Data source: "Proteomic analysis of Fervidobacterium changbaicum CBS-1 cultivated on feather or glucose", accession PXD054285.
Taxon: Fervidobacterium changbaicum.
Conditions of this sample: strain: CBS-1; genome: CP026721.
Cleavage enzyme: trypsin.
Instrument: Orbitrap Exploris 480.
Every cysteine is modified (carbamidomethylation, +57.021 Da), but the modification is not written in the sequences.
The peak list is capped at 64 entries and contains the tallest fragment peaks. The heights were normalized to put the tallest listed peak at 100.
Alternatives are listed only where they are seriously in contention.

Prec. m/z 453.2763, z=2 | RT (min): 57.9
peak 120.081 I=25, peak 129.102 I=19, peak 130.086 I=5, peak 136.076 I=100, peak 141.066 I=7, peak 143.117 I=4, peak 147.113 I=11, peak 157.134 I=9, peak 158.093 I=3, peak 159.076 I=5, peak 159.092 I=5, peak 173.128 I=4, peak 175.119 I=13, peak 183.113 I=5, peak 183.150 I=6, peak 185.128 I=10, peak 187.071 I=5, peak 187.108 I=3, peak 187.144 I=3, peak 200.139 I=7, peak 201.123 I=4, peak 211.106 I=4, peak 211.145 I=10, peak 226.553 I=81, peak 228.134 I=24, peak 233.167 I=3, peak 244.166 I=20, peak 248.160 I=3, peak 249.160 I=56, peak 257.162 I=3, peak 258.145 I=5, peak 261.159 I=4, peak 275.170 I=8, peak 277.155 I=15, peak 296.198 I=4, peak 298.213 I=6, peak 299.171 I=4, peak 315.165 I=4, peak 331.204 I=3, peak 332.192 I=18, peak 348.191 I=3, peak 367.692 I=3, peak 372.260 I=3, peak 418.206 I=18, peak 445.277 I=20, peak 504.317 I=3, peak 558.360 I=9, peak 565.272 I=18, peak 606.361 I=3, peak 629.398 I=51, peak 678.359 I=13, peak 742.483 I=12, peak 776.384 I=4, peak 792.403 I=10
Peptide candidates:
1. YLAILGQK	99%
Mods: none
Precursor mass error: -0.2 ppm
Bonds covered: 7 of 7
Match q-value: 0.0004
Organism: Fervidobacterium changbaicum
Precursor neutral mass: 904.538 Da
Fragment assignments: 129.102 = y1-H2O | 130.086 = y1-NH3 | 136.076 = immonium Y | 147.113 = y1 | 157.134 = LA-CO internal | 185.128 = LA internal | 249.160 = a2 | 257.162 = y2-H2O | 258.145 = y2-NH3 | 275.170 = y2 | 277.155 = b2 | 298.213 = LAI internal | 299.171 = LGQ internal | 315.165 = y3-NH3 | 332.192 = y3 | 348.191 = b3 | 445.277 = y4 | 558.360 = y5 | 629.398 = y6 | 742.483 = y7